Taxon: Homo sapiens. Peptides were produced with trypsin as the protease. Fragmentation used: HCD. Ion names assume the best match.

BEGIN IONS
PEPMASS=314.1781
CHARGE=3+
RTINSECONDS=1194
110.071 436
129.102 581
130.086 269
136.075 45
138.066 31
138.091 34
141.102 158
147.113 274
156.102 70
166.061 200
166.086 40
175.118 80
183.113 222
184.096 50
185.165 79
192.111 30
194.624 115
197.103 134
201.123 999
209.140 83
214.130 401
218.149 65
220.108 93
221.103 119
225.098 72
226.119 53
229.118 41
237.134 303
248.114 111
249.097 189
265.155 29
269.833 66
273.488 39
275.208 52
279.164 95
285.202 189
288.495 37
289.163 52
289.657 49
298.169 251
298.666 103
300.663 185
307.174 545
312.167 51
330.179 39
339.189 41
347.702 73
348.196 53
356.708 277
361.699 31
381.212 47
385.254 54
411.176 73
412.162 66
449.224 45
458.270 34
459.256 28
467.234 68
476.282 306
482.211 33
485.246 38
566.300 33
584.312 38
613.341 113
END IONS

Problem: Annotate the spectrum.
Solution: 147.11 (y1) | 275.21 (y2) | 476.28 (y4) | 613.34 (y5) | 307.17 (y5++) | 356.71 (y6++) | 229.12 (b2) | 129.10 (y1-H2O) | 130.09 (y1-NH3) | 458.27 (y4-H2O) | 459.26 (y4-NH3) | 298.17 (y5-H2O++) | 347.70 (y6-H2O++) | 348.20 (y6-NH3++) | 201.12 (a2) | 197.10 (internal-HS-CO) | 209.14 (internal-VH-CO) | 225.10 (internal-HS) | 237.13 (internal-VH) | 312.17 (internal-SNK-H2O) | 330.18 (internal-SNK) | 467.23 (internal-HSNK) | 110.07 (immonium H)

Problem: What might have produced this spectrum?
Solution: DLVHSNKK
Confidence: 99%
Close rivals: -

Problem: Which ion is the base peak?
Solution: At m/z 201.123 the ion is a2, which denotes the first 2 residues (DL), charge 1+, minus CO.

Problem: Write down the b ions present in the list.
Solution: b2.

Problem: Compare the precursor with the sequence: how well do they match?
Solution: Calc. m/z 314.1785, error -1.4 ppm.